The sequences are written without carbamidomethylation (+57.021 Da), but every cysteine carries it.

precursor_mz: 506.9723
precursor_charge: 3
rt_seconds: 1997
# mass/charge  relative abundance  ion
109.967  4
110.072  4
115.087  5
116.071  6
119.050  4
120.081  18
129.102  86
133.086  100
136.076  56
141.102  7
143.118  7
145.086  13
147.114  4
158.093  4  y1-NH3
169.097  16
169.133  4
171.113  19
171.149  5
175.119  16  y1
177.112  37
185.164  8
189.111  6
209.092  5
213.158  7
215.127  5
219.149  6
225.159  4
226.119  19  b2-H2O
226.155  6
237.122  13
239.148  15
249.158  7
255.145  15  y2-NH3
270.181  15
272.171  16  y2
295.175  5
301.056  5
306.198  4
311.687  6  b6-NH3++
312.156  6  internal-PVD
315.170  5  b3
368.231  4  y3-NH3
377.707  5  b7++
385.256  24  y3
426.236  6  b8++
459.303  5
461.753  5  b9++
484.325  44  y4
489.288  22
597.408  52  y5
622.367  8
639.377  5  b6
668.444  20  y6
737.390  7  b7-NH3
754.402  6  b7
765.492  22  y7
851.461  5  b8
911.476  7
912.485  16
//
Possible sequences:
* DKAKPVDPALVLPR	confident, 98%
PTMs: none; Formula: C69H119N19O19; Calculated mass: 1517.8930 Da; Mass error: +1.4 ppm; Cleavages seen: 9 of 13; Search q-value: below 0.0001; Taxon: Caulobacter vibrioides; Order not shown by the fragments: D1-A3, K4-V6

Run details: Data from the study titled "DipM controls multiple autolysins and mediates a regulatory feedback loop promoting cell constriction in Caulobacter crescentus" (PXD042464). The analysed material came from Caulobacter vibrioides. Cleavage enzyme: trypsin. The instrument in this experiment was Q Exactive Plus; ions were fragmented by HCD.